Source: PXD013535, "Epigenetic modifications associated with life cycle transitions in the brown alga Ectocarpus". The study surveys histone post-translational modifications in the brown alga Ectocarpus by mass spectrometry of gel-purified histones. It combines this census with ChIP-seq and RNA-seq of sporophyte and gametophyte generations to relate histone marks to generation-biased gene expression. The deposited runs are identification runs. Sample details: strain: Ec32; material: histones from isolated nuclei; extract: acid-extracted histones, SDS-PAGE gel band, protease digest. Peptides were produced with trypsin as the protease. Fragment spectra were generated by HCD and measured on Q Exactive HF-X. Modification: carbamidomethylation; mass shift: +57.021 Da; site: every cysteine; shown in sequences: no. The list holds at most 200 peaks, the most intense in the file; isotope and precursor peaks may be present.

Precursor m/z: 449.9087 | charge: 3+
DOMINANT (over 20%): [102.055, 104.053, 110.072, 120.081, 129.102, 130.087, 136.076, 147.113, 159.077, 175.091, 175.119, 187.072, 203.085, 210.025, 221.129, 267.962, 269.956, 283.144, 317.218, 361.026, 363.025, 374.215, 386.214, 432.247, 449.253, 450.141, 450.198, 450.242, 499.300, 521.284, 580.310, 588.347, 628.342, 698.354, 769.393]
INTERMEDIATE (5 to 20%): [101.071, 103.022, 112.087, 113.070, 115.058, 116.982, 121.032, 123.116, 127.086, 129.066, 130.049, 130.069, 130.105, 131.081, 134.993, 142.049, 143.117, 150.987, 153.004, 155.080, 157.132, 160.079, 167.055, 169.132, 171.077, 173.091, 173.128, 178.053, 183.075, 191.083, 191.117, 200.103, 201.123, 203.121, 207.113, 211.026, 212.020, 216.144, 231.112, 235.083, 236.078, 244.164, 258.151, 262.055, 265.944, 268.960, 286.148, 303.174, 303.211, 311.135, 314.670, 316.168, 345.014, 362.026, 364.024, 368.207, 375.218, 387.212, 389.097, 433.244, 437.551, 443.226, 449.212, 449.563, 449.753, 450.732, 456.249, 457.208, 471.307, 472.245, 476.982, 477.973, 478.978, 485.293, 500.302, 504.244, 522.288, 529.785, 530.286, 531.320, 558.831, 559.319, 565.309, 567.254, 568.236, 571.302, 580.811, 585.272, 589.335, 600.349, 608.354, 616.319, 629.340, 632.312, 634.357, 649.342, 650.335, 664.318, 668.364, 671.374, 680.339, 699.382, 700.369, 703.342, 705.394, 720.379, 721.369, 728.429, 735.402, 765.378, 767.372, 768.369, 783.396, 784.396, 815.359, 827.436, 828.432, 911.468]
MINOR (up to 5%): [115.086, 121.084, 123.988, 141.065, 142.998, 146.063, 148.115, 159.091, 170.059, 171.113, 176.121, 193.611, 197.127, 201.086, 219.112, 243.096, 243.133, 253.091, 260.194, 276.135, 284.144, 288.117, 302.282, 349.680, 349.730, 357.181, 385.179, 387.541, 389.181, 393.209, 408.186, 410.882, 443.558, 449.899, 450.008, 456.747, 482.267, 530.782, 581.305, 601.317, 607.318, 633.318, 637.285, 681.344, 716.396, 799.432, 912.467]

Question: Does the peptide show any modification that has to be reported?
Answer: Modifications to report: none.

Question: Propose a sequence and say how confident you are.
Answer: RTQLEAQFAQR
Assignment confidence: secure
Close rivals: n/a

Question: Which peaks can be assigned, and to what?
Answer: 175.119 y1, 303.174 y2, 374.215 y3, 521.284 y4, 649.342 y5, 720.379 y6, 386.214 b3, 193.611 b3++, 499.300 b4, 628.342 b5, 699.382 b6, 827.436 b7, 286.148 y2-NH3, 632.312 y5-NH3, 368.207 b3-H2O, 482.267 b4-NH3, 471.307 a4, 600.349 a5, 101.071 immonium Q, 102.055 immonium E, 112.087 immonium R-NH3, 120.081 immonium F, 121.084 immonium F M+1, 176.121 y1 M+1, 375.218 y3 M+1, 500.302 b4 M+1, 522.288 y4 M+1, 629.340 b5 M+1, 633.318 y5-NH3 M+1, 828.432 b7 M+1

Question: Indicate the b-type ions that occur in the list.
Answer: b3, b4, b5, b6 and b7.

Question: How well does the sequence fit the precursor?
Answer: Error in ppm: -0.9 (calculated m/z 449.9091).

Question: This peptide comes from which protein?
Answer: Polyadenylate-binding protein (PABP, D8LTD5), residues 424 to 434.